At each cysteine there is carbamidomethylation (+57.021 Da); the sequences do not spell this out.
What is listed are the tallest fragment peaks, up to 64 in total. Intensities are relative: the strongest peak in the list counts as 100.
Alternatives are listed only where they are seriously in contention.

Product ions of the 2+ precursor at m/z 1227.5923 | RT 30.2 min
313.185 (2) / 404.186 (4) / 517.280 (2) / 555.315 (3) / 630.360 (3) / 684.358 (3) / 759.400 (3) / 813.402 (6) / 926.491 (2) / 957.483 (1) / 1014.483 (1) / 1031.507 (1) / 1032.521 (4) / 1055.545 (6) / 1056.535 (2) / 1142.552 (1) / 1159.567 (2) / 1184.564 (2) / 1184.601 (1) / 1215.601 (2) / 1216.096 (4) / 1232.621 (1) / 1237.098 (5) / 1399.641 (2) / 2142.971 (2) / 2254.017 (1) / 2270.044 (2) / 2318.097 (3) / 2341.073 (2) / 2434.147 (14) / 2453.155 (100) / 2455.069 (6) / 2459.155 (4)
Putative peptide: IAQLEEELEEE[-18.0106]QGNTELINDR 75% / IAQLEEELEE[-18.0106]EQGNTELINDR 10%
Taxon: Mus musculus
Fragment assignments for the leading candidate:
313.185 (2) "b3+" / 404.186 (4) "y3+" / 517.280 (2) "y4+" / 555.315 (3) "b5+" / 630.360 (3) "y5+" / 684.358 (3) "b6+" / 759.400 (3) "y6+" / 813.402 (6) "b7+" / 926.491 (2) "b8+" / 957.483 (1) "n/a" / 1014.483 (1) "y9-NH3+" / 1031.507 (1) "y9+" / 1032.521 (4) "n/a" / 1055.545 (6) "b9+" / 1056.535 (2) "n/a" / 1142.552 (1) "y10-NH3+" / 1159.567 (2) "y10+" / 1184.564 (2) "b10+" / 1184.601 (1) "n/a" / 1215.601 (2) "n/a" / 1216.096 (4) "n/a" / 1232.621 (1) "n/a" / 1237.098 (5) "n/a" / 1399.641 (2) "y12+" / 2142.971 (2) "n/a" / 2254.017 (1) "n/a" / 2270.044 (2) "y19+" / 2318.097 (3) "n/a" / 2341.073 (2) "y20+" / 2434.147 (14) "n/a" / 2453.155 (100) "n/a" / 2455.069 (6) "n/a" / 2459.155 (4) "n/a"

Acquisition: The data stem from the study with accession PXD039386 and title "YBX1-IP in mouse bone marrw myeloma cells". Organism: Mus musculus. Sample details: material: bone marrow myeloma cells; treatment: immunoprecipitation with anti-YBX1 antibody; extract: YBX1 immunoprecipitate, in-gel trypsin digest. Proteolytic enzyme: trypsin. Acquisition: CID on Q Exactive HF.